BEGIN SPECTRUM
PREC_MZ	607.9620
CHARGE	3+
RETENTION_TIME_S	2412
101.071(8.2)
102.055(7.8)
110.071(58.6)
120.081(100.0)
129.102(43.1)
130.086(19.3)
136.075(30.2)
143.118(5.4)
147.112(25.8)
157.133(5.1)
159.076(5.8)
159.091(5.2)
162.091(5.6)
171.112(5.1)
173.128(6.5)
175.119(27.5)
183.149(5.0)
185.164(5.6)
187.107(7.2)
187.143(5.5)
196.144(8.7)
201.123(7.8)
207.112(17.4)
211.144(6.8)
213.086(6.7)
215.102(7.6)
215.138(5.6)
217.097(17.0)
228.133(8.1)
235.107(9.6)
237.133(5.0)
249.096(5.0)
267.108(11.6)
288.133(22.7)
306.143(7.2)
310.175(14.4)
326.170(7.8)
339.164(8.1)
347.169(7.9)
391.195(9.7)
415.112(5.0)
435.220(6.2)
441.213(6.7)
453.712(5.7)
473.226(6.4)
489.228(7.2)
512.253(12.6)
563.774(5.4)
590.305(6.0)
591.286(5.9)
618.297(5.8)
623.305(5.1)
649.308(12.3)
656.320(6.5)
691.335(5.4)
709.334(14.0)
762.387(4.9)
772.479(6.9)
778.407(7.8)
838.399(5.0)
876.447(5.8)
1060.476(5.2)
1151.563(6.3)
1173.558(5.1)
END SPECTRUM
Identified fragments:
101.07,imm(Q)
102.06,imm(E)
110.07,imm(H)
120.08,imm(F)
129.10,y1-H2O
130.09,y1-NH3
136.08,imm(Y)
143.12,internal AV-CO
147.11,y1
159.08,internal SA
171.11,internal AV
207.11,a2
217.10,b2-H2O
228.13,internal NL
235.11,b2
237.13,internal VH
249.10,internal HE-H2O
267.11,internal HE
288.13,b3-H2O
306.14,b3
310.18,y2
441.21,y3
512.25,y4
649.31,y5
691.34,b12 2+
709.33,y11 2+
762.39,y6
838.40,b14 2+
876.45,y7
1060.48,b9
1151.56,y9
1173.56,b10
Sequences that fit:
#1 FSAVHEFQNLHAMYK 0.99
Monoisotopic mass: 1820.8668 Da
Bond coverage: 11 of 14
Neutral mass: 1820.864 Da

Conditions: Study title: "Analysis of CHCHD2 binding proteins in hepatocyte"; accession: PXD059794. Organism of origin: Mus musculus. Conditions of this sample: material: primary hepatocytes; genotype: overexpression of human CHCHD2 (adenovirus); extract: co-immunoprecipitation eluate. For digestion, trypsin was used. Analysis was carried out on Q Exactive HF.